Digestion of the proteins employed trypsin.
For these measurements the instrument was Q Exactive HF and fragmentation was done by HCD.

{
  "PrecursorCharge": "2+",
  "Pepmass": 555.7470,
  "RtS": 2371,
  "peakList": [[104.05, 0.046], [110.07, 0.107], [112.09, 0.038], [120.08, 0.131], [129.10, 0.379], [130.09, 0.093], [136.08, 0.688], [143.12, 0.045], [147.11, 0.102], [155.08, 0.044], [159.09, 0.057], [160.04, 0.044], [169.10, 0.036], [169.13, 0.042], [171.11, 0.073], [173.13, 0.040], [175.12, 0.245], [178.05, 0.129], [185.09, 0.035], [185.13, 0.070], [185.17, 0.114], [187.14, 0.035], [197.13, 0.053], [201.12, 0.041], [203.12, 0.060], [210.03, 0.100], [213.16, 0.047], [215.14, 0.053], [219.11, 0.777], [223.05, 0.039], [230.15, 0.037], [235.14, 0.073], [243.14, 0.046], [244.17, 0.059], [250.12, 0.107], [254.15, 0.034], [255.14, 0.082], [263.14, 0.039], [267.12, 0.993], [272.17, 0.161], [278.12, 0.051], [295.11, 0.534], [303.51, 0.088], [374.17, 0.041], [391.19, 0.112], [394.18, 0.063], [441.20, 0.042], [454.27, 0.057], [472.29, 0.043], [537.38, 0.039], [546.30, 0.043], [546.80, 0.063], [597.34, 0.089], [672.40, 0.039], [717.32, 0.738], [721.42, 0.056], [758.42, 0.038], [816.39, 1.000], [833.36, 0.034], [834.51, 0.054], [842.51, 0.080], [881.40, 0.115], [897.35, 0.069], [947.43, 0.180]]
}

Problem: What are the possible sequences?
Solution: {"YMVYYSER": "90%"}

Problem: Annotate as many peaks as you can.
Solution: 175.12 [y1], 391.19 [y3], 717.32 [y5], 816.39 [y6], 947.43 [y7], 295.11 [b2], 394.18 [b3], 374.17 [y3-NH3], 267.12 [a2], 235.14 [int. VY-CO], 263.14 [int. VY], 104.05 [M immonium], 112.09 [R-NH3 immonium], 136.08 [Y immonium]

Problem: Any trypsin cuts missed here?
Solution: Count: 0.

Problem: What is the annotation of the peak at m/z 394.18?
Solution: The ion b3 gives the peak at m/z 394.18; it corresponds to the first 3 residues (YMV), charge 1+.

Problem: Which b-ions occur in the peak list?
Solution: b2 and b3.